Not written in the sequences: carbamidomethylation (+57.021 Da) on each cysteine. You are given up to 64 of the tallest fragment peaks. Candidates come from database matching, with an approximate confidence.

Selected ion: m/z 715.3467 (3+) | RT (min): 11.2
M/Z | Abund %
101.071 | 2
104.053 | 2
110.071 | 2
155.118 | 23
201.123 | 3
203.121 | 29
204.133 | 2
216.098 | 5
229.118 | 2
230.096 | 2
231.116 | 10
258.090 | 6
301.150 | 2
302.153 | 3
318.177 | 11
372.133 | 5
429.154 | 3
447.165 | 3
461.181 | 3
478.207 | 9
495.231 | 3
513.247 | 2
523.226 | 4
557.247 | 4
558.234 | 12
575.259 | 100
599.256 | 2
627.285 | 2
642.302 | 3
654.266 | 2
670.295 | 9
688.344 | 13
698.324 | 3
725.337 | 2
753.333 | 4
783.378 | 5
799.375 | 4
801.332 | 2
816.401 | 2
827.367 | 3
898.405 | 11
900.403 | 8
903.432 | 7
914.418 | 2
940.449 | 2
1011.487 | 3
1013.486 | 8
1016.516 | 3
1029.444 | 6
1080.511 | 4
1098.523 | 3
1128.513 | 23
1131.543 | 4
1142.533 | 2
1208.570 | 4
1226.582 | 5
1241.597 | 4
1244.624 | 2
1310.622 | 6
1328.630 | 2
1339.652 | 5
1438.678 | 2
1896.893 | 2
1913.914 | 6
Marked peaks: 575.259 [y5+], 203.121 [a2+], 1128.513 [b10+], 688.344 [y6+], 558.234 [y5-NH3+], 318.177 [y3+], 231.116 [b2+], 478.207 [y4+], 900.403 [b8+], 1013.486 [b9+], 903.432 [y8+], 258.090 [PC internal], 1310.622 [b12-H2O+], 1913.914 [y17+], 372.133 [PCN internal], 216.098 [SQ internal], 753.333 [b7+], 1131.543 [y10+], 1241.597 [b11+], 799.375 [y7-NH3+], 461.181 [y4-NH3+], 201.123 [LS internal], 1016.516 [y9+], 302.153 [b3+], 429.154 [PCNG internal], 101.071 [imm. Q], 816.401 [y7+], 204.133 [y2+], 513.247 [HFID internal], 725.337 [a7+], 1328.630 [b12+], 230.096 [PC-CO internal], 1438.678 [b13-H2O+], 104.053 [imm. M], 301.150 [y3-NH3+], 110.071 [imm. H], 1896.893 [y17-NH3+], 229.118 [ID internal], 1244.624 [y11+]
Putative peptide: VMAEANHFIDLSQIPCNGK
Chance of being right: 0.99
Mods: only the fixed ones
Intensity explained: 73%
Backbone bonds with an ion: 13 of 18
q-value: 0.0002
Residues whose order the peaks leave open: V1-M2, E4-H7, G18-K19

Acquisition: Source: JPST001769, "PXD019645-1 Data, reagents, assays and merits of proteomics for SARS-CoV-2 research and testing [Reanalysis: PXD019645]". Digestion was done with trypsin. MS instrument: Orbitrap Fusion Lumos.